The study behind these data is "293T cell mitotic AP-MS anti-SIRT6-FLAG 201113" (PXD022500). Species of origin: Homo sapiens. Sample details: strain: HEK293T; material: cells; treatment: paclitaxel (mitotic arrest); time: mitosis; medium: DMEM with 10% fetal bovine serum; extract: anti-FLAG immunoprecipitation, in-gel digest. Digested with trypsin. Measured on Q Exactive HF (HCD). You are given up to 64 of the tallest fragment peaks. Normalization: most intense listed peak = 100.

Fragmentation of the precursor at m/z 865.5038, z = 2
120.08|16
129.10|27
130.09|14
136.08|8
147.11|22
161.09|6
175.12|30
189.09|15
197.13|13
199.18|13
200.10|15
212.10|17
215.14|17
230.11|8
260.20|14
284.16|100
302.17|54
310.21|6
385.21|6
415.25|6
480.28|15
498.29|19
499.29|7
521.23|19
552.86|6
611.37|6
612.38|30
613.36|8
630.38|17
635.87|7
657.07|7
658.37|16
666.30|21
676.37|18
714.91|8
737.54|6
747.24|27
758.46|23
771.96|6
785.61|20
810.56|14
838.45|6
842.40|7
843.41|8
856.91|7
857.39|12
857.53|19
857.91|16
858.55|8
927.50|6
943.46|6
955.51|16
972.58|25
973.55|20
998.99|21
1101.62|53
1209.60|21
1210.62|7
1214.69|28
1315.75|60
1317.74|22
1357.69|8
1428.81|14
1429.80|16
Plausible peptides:
* TSLLTLEDVKQELIK (99%)
Theoretical neutral mass: 1728.9873 Da
Bond coverage: 12 of 14
Observed mass: 1728.993 Da
Ion assignments: 129.10 is y(1)-H2O+, 130.09 is y(1)-NH3+, 147.11 is y(1)+, 161.09 is a(2)+, 189.09 is b(2)+, 197.13 is internal LT-H2O, 215.14 is internal LT, 260.20 is y(2)+, 284.16 is b(3)-H2O+, 302.17 is b(3)+, 415.25 is b(4)+, 498.29 is b(5)-H2O+, 499.29 is internal KQEL, 611.37 is b(6)-H2O+, 612.38 is y(5)-H2O+, 613.36 is y(5)-NH3+, 630.38 is y(5)+, 658.37 is y(11)++, 714.91 is y(12)++, 758.46 is y(6)+, 857.53 is y(7)+, 972.58 is y(8)+, 1101.62 is y(9)+, 1214.69 is y(10)+, 1315.75 is y(11)+, 1357.69 is b(12)+, 1428.81 is y(12)+, 1429.80 is y(12)+ isotope